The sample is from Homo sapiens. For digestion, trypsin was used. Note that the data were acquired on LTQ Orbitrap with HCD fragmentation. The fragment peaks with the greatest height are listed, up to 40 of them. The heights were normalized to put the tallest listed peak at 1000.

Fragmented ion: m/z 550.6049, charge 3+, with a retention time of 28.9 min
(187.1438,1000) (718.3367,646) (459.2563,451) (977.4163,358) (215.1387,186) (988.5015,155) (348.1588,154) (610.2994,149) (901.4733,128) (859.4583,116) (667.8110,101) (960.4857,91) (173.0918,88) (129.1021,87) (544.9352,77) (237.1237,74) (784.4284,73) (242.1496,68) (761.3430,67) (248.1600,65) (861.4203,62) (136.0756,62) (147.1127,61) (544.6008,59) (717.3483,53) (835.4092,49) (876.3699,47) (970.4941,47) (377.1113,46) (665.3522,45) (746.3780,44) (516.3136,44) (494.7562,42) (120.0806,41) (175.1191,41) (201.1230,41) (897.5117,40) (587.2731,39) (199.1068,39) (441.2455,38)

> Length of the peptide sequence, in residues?
14 residues in total.

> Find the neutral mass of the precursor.
Multiplying (m/z − 1.00728) by 3 gives a neutral mass of 1648.793 Da.

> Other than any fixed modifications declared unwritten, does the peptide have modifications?
Yes, list carbamidomethylation on C5.

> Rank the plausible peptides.
TLTDC[Carbamidomethyl]VVMRDPNTK
Assignment confidence: 99%
Close rivals: none in contention

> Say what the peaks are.
ion	m/z
y1-H2O	129.1021
y1	147.1127
y3-NH3++	173.0918
a2	187.1438
b2	215.1387
y2	248.1600
internal TDC[Carbamidomethyl]	377.1113
y4-H2O	441.2455
y4	459.2563
parent-H2O+++	544.6008
parent-H2O+++ iso1	544.9352
b10-H2O++	587.2731
y10++	610.2994
y11++	667.8110
y12++	718.3367
y7	861.4203
y8	960.4857

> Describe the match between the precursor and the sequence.
The expected m/z is 550.6044, making the error +1.0 ppm.

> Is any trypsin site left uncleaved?
1, located after R9.

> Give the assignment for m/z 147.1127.
Ion: y1. m/z: 147.1127. Corresponds to the last residue (K), charge 1+.